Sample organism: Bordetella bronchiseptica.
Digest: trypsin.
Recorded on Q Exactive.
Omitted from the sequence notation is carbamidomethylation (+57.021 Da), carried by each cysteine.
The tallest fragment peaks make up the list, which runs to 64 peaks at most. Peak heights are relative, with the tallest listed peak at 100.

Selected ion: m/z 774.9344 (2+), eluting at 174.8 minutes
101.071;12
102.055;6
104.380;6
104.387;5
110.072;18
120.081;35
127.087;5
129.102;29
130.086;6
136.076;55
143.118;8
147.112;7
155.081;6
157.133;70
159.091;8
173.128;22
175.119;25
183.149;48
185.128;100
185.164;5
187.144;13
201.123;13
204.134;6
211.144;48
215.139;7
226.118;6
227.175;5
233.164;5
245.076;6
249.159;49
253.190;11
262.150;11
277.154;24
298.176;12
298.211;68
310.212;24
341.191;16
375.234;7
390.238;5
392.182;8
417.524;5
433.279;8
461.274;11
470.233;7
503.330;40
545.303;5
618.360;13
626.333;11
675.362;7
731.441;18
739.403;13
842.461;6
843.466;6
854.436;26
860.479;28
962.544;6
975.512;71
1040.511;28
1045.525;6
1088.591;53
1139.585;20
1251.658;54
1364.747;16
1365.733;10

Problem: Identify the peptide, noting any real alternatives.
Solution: AIIYIDEIDKISR, 0.99

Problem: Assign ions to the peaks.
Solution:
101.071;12 [unknown]
102.055;6 [immonium E]
104.380;6 [unknown]
104.387;5 [unknown]
110.072;18 [unknown]
120.081;35 [unknown]
127.087;5 [unknown]
129.102;29 [unknown]
130.086;6 [unknown]
136.076;55 [immonium Y]
143.118;8 [unknown]
147.112;7 [unknown]
155.081;6 [unknown]
157.133;70 [a2+]
159.091;8 [unknown]
173.128;22 [internal IS-CO]
175.119;25 [y1+]
183.149;48 [unknown]
185.128;100 [b2+]
185.164;5 [unknown]
187.144;13 [unknown]
201.123;13 [internal IS]
204.134;6 [unknown]
211.144;48 [unknown]
215.139;7 [unknown]
226.118;6 [unknown]
227.175;5 [internal II]
233.164;5 [unknown]
245.076;6 [internal DE]
249.159;49 [internal IY-CO]
253.190;11 [unknown]
262.150;11 [y2+]
277.154;24 [internal IY]
298.176;12 [unknown]
298.211;68 [b3+]
310.212;24 [unknown]
341.191;16 [unknown]
375.234;7 [y3+]
390.238;5 [internal IIY]
392.182;8 [internal YID]
417.524;5 [unknown]
433.279;8 [a4+]
461.274;11 [b4+]
470.233;7 [unknown]
503.330;40 [y4+]
545.303;5 [unknown]
618.360;13 [y5+]
626.333;11 [y10++]
675.362;7 [unknown]
731.441;18 [y6+]
739.403;13 [unknown]
842.461;6 [y7-H2O+]
843.466;6 [y7-NH3+]
854.436;26 [unknown]
860.479;28 [y7+]
962.544;6 [unknown]
975.512;71 [y8+]
1040.511;28 [unknown]
1045.525;6 [unknown]
1088.591;53 [y9+]
1139.585;20 [unknown]
1251.658;54 [y10+]
1364.747;16 [y11+]
1365.733;10 [unknown]

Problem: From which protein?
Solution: ATP-dependent Clp protease ATP-binding subunit ClpX (clpX, Q7WK82), residues 180 to 192.

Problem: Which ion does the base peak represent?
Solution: m/z 185.128, ion b2+, the first 2 residues (AI), charge 1+.